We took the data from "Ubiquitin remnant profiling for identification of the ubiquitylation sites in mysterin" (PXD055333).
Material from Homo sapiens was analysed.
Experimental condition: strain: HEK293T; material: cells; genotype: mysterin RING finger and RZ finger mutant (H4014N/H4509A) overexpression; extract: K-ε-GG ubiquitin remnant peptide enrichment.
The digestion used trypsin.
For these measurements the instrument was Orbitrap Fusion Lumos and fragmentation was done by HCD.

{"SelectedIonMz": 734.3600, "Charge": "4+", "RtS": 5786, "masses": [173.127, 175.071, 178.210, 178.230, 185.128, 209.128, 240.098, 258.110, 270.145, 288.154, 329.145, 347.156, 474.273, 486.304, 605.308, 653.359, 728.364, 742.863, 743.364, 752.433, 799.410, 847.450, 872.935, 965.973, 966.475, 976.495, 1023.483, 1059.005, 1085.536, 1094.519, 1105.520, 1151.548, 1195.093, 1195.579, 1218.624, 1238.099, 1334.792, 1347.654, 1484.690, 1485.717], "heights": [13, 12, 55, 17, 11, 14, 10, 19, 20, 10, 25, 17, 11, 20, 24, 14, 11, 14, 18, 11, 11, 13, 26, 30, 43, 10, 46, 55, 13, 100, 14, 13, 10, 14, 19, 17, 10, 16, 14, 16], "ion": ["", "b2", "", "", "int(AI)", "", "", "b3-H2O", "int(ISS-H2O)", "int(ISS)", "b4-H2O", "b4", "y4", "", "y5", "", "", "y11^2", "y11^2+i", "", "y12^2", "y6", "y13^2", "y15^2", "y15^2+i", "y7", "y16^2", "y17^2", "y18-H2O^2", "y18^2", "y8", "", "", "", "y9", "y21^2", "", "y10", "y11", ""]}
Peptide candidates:
  SSTAISSIAADGEFLHELEEK[+114.0429]MEVAR [0.99]
Backbone bonds with an ion: 17 of 25
Organism: Homo sapiens
Order not fixed by the main ion series: T3-A4, S6-I8, G12-E13, E23-R26